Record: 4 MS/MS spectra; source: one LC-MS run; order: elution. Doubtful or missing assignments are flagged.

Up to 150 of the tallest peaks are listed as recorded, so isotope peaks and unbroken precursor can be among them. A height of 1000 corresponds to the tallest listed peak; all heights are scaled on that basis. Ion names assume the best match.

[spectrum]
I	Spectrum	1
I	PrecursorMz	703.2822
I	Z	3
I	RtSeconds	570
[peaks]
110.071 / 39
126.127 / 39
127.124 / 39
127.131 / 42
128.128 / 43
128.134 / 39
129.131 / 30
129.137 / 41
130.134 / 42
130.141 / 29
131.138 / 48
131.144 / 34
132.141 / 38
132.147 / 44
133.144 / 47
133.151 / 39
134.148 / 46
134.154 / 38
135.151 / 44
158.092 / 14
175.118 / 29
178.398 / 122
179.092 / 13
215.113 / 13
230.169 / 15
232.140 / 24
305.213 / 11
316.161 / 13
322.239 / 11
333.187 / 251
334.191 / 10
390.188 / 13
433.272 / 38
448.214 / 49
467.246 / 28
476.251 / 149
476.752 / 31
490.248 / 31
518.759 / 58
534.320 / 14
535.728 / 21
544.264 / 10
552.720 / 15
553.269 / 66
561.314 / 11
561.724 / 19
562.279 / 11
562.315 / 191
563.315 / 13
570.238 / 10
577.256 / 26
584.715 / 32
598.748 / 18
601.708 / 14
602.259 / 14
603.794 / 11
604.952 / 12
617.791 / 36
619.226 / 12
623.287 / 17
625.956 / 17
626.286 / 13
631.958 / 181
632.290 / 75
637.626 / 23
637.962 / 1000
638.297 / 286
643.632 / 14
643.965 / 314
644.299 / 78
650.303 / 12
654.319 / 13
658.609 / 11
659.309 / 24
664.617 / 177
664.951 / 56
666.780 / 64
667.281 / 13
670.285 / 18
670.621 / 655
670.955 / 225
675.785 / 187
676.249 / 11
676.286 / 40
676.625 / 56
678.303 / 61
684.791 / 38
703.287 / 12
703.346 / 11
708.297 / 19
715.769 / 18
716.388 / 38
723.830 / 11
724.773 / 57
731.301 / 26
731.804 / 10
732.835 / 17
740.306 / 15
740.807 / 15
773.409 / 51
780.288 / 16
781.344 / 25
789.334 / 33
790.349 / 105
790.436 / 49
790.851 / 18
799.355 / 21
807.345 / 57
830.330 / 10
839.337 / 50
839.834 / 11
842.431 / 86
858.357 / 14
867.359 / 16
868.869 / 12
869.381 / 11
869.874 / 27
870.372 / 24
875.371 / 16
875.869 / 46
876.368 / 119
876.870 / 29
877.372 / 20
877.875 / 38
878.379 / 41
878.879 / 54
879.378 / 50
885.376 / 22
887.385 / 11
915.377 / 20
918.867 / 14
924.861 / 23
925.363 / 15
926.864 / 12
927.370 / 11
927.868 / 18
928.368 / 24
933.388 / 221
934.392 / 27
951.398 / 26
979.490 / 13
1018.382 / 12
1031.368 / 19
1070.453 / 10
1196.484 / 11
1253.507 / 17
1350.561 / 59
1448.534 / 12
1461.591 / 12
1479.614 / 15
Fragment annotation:
175.12 → y1
232.14 → y2
333.19 → y3
448.21 → y4
577.26 → y5
678.30 → y6
807.35 → y7
1031.37 → y9
584.72 → y10++
433.27 → b1
562.32 → b2
716.39 → b4
773.41 → b5
715.77 → b10++
158.09 → y1-NH3
215.11 → y2-NH3
316.16 → y3-NH3
789.33 → y7-H2O
876.37 → y8-H3PO4
933.39 → y9-H3PO4
1070.45 → y10-H3PO4
535.73 → y10-H3PO4++
619.23 → y11-H3PO4++
676.25 → y13-H3PO4++
1448.53 → y14-H3PO4
724.77 → y14-H3PO4++
842.43 → b6-H3PO4
979.49 → b7-H3PO4
490.25 → b7-H3PO4++
518.76 → b8-H3PO4++
602.26 → b9-H3PO4++
666.78 → b10-H3PO4++
839.34 → b13-H3PO4++
534.32 → a2
670.62 → precursor-H3PO4+++
110.07 → H immonium
305.21 → intact tag
126.13 → reporter ion
127.12 → reporter ion
127.13 → reporter ion
128.13 → reporter ion
128.13 → reporter ion
129.13 → reporter ion
129.14 → reporter ion
130.13 → reporter ion
130.14 → reporter ion
131.14 → reporter ion
131.14 → reporter ion
132.14 → reporter ion
132.15 → reporter ion
133.14 → reporter ion
133.15 → reporter ion
134.15 → reporter ion
134.15 → reporter ion
135.15 → reporter ion
334.19 → y3 isotope
563.32 → b2 isotope
667.28 → b10-H3PO4++ isotope
670.96 → precursor-H3PO4+++ isotope
839.83 → b13-H3PO4++ isotope
877.37 → y8-H3PO4 isotope
934.39 → y9-H3PO4 isotope
Interpretation: (tmtpro)-QEPGGS(ph)HGS(ph)ETEDTGR (confident, 99%)

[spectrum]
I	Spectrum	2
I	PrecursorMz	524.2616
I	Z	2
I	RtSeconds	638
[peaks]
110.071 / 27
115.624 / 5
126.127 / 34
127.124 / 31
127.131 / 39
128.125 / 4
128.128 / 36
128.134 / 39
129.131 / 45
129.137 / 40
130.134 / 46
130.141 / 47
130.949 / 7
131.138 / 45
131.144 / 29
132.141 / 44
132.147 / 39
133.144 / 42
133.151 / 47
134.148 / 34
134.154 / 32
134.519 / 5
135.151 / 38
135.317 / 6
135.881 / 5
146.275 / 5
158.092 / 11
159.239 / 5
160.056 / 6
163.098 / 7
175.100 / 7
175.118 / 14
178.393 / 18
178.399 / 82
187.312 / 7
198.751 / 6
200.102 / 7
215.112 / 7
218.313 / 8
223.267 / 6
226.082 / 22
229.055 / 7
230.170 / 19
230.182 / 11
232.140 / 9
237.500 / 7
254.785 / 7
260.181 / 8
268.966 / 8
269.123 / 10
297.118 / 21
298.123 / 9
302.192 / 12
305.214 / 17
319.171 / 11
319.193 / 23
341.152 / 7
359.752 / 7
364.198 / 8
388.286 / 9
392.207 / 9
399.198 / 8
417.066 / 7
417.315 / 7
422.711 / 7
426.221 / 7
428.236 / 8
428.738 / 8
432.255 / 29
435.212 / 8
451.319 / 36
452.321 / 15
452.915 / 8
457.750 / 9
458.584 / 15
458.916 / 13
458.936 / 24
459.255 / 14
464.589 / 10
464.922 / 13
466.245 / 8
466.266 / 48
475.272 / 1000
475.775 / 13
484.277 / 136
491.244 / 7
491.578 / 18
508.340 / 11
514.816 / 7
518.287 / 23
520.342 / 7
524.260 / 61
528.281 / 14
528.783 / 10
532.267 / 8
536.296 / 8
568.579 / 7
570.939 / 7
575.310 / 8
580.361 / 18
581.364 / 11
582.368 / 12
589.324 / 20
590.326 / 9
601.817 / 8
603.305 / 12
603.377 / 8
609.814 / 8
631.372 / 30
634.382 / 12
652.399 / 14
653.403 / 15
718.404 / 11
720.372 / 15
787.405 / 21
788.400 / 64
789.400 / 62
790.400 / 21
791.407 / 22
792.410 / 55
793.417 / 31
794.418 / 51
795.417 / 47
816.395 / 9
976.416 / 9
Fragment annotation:
175.12 → y1
232.14 → y2
319.17 → y3
432.26 → y4
816.40 → b5
158.09 → y1-NH3
215.11 → y2-NH3
518.29 → b3-H3PO4
631.37 → b4-H3PO4
718.40 → b5-H3PO4
475.27 → precursor-H3PO4++
524.26 → precursor++
305.21 → intact tag
126.13 → reporter ion
127.12 → reporter ion
127.13 → reporter ion
128.13 → reporter ion
128.13 → reporter ion
128.13 → reporter ion
129.13 → reporter ion
129.14 → reporter ion
130.13 → reporter ion
130.14 → reporter ion
131.14 → reporter ion
131.14 → reporter ion
132.14 → reporter ion
132.15 → reporter ion
133.14 → reporter ion
133.15 → reporter ion
134.15 → reporter ion
134.15 → reporter ion
135.15 → reporter ion
475.78 → precursor-H3PO4++ isotope
Interpretation: (tmtpro)-S(ph)GSLSGR (tentative, 60%); alternatively (tmtpro)-SGS(ph)LSGR (tentative, 40%)

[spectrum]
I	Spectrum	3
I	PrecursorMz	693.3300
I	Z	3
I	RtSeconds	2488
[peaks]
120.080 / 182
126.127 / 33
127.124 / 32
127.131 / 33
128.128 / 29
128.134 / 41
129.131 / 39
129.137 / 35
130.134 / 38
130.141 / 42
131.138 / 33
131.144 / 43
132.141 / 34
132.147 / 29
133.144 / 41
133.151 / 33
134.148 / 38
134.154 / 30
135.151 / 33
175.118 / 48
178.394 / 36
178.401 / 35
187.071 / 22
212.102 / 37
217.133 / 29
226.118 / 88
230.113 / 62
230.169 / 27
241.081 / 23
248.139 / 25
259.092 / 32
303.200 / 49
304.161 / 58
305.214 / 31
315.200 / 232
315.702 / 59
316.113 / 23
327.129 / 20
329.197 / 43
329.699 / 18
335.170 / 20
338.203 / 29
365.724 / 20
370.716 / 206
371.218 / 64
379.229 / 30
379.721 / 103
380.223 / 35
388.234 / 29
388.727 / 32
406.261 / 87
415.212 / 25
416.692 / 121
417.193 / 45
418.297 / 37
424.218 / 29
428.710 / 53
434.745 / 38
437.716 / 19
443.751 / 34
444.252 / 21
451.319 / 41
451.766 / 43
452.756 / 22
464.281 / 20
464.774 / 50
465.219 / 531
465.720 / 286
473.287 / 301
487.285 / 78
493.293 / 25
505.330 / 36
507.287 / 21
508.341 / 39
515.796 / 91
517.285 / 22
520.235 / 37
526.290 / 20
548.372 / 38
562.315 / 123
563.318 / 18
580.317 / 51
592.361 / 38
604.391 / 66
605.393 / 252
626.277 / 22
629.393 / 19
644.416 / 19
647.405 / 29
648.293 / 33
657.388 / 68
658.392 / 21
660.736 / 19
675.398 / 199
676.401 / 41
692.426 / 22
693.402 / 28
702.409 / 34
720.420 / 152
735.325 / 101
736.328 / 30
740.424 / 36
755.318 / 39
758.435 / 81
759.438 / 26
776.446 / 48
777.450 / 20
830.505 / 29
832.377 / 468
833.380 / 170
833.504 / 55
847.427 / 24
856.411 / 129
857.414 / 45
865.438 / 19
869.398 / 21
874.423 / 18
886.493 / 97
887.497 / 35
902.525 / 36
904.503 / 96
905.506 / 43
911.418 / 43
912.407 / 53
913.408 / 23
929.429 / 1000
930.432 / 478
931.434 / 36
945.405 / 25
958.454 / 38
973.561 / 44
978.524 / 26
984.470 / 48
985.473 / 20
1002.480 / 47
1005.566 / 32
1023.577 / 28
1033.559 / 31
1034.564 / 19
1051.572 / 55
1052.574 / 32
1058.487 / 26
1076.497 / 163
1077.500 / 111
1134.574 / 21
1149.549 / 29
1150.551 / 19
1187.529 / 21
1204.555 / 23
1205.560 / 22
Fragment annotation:
175.12 → y1
304.16 → y2
520.24 → y4
648.29 → y5
735.33 → y6
832.38 → y7
416.69 → y7++
929.43 → y8
465.22 → y8++
1076.50 → y9
1204.56 → y10
406.26 → b1
493.29 → b2
874.42 → b5
1002.48 → b6
1149.55 → b7
911.42 → y8-H2O
912.41 → y8-NH3
1058.49 → y9-H2O
1187.53 → y10-NH3
562.32 → b3-H3PO4
675.40 → b4-H3PO4
776.45 → b5-H3PO4
856.41 → b5-H2O
904.50 → b6-H3PO4
984.47 → b6-H2O
1051.57 → b7-H3PO4
212.10 → int(TQ-H2O)
230.11 → int(TQ)
241.08 → int(EE-H2O)
259.09 → int(EE)
626.28 → int(PPSQSE)
120.08 → F immonium
305.21 → intact tag
126.13 → reporter ion
127.12 → reporter ion
127.13 → reporter ion
128.13 → reporter ion
128.13 → reporter ion
129.13 → reporter ion
129.14 → reporter ion
130.13 → reporter ion
130.14 → reporter ion
131.14 → reporter ion
131.14 → reporter ion
132.14 → reporter ion
132.15 → reporter ion
133.14 → reporter ion
133.15 → reporter ion
134.15 → reporter ion
134.15 → reporter ion
135.15 → reporter ion
417.19 → y7++ isotope
465.72 → y8++ isotope
563.32 → b3-H3PO4 isotope
676.40 → b4-H3PO4 isotope
736.33 → y6 isotope
777.45 → b5-H3PO4 isotope
833.38 → y7 isotope
857.41 → b5-H2O isotope
905.51 → b6-H3PO4 isotope
913.41 → y8-NH3 isotope
930.43 → y8 isotope
931.43 → y8 2nd isotope
985.47 → b6-H2O isotope
1052.57 → b7-H3PO4 isotope
1077.50 → y9 isotope
1150.55 → b7 isotope
1205.56 → y10 isotope
Interpretation: (tmtpro)-TSS(ph)LTQFPPSQSEER (fairly confident, 95%)

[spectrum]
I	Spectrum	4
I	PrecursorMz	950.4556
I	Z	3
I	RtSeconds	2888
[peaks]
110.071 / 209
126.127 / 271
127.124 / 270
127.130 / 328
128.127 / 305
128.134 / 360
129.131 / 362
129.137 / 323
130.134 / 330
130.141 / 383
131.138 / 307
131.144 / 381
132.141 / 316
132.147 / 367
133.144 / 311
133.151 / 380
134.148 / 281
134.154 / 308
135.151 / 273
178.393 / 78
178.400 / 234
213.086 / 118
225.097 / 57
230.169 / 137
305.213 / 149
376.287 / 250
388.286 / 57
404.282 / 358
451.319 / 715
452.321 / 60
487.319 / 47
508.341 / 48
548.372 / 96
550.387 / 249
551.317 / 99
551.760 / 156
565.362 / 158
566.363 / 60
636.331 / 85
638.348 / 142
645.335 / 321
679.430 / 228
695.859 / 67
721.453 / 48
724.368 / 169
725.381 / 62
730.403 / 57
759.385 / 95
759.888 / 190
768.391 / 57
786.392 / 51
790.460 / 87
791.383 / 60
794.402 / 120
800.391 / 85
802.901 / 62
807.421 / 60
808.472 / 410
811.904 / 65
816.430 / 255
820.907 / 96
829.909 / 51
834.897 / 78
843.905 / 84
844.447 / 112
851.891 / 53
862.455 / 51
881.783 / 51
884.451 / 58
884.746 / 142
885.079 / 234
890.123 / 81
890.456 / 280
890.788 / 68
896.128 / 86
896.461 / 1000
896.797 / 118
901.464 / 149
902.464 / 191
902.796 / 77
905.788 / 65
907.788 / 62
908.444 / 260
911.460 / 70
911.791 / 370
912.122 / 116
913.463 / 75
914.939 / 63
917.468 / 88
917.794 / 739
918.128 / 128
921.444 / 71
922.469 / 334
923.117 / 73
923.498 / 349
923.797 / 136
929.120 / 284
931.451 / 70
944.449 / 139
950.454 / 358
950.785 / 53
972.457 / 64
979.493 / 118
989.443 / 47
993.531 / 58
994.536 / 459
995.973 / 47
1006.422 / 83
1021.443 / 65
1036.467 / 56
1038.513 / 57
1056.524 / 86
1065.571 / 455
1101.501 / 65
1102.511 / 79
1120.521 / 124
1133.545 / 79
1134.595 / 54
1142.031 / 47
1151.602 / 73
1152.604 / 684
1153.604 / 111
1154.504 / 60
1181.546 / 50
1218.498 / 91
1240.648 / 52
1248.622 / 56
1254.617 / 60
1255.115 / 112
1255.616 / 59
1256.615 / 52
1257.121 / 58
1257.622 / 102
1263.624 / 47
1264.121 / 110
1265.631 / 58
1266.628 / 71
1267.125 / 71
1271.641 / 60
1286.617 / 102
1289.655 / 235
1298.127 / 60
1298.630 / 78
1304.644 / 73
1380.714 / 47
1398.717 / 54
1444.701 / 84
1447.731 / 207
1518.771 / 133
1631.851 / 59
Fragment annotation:
451.32 → y1
550.39 → y2
679.43 → y3
808.47 → y4
923.50 → y5
994.54 → y6
1065.57 → y7
1152.60 → y8
1289.66 → y9
645.34 → y9++
695.86 → y10++
1447.73 → y11
724.37 → y11++
1518.77 → y12
759.89 → y12++
1631.85 → y13
816.43 → y13++
922.47 → y15++
979.49 → y16++
404.28 → b1
551.32 → b2
638.35 → b3
725.38 → b4
1006.42 → b6
1218.50 → b8
1021.44 → b17++
790.46 → y4-H2O
1134.60 → y8-H2O
1271.64 → y9-H2O
636.33 → y9-H2O++
807.42 → y13-H2O++
913.46 → y15-H2O++
487.32 → b2-CH4SO
794.40 → b5-H3PO4
908.44 → b6-H3PO4
1120.52 → b8-H3PO4
1154.50 → b8-CH4SO
1304.64 → b10-H3PO4
800.39 → b13-H3PO4++
843.91 → b14-H3PO4++
914.94 → b16-H3PO4++
972.46 → b17-H3PO4++
1101.50 → b19-H3PO4++
376.29 → a1
917.79 → precursor-H3PO4+++
929.12 → precursor-CH4SO+++
944.45 → precursor-H2O+++
950.45 → precursor+++
213.09 → int(PD)
225.10 → int(HS)
110.07 → H immonium
305.21 → intact tag
126.13 → reporter ion
127.12 → reporter ion
127.13 → reporter ion
128.13 → reporter ion
128.13 → reporter ion
129.13 → reporter ion
129.14 → reporter ion
130.13 → reporter ion
130.14 → reporter ion
131.14 → reporter ion
131.14 → reporter ion
132.14 → reporter ion
132.15 → reporter ion
133.14 → reporter ion
133.15 → reporter ion
134.15 → reporter ion
134.15 → reporter ion
135.15 → reporter ion
452.32 → y1 isotope
918.13 → precursor-H3PO4+++ isotope
950.79 → precursor+++ isotope
1153.60 → y8 isotope
Interpretation: (tmtpro)-VM(ox)SSS(ph)NPDLAGTHSAADEEVK(tmtpro) (fairly confident, 90%); alternatively (tmtpro)-VM(ox)SS(ph)SNPDLAGTHSAADEEVK(tmtpro) (doubtful, 5%)

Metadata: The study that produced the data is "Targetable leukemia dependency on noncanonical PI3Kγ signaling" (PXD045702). This one is from Homo sapiens. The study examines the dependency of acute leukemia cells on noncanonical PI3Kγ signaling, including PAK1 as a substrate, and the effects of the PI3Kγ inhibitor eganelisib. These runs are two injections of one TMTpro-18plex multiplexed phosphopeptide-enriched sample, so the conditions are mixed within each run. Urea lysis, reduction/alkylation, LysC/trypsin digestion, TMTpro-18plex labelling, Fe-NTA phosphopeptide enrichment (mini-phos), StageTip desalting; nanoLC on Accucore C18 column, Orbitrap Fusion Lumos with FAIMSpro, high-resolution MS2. Recorded for this sample: extract: phosphopeptide enrichment (Fe-NTA). Peptides were generated by digestion with trypsin. Instrument and fragmentation method: Orbitrap Fusion Lumos, HCD.